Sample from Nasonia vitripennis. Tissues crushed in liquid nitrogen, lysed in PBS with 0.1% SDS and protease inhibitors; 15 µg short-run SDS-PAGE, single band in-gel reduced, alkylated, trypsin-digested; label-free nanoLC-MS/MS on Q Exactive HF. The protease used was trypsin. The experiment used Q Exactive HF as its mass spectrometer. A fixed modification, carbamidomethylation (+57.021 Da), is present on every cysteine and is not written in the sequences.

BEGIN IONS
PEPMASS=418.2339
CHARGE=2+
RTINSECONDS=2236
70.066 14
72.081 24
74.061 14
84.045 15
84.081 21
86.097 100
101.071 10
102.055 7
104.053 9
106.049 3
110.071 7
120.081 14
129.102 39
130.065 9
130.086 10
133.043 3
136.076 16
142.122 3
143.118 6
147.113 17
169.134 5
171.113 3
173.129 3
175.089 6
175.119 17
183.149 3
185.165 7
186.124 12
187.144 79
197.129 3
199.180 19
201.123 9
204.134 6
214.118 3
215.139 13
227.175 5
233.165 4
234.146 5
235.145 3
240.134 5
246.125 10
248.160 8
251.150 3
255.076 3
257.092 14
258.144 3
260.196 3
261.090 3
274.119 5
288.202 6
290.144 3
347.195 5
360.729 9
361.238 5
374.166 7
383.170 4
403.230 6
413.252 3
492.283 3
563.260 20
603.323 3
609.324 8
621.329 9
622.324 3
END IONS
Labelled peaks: y_1 +K (147.113), y_2 +T (248.160), y_4 +ML (492.283), y_5 +E (621.329), b_2 +TI (215.139), y_1-18 (129.102), y_1-17 (130.086), y_5-18 (603.323), b_2-18 (197.129), a_1 (74.061), a_2 (187.144), Imm-E-18 (84.045), Imm-K-17 (84.081), Imm-L/I (86.097), Imm-E (102.055), Imm-M (104.053)
Peptide call: TIEMLTK
P(correct): 0.95
Other candidates: -
Mods: none
Error: +1.4 ppm
Intensity explained: 50%
Cleavages seen: 4 of 6
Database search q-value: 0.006
From protein: ATP-binding cassette sub-family F member 1 (A0A7M7PZ73)
Taxon: Nasonia vitripennis
Residues whose order the peaks leave open: T1-I2, M4-L5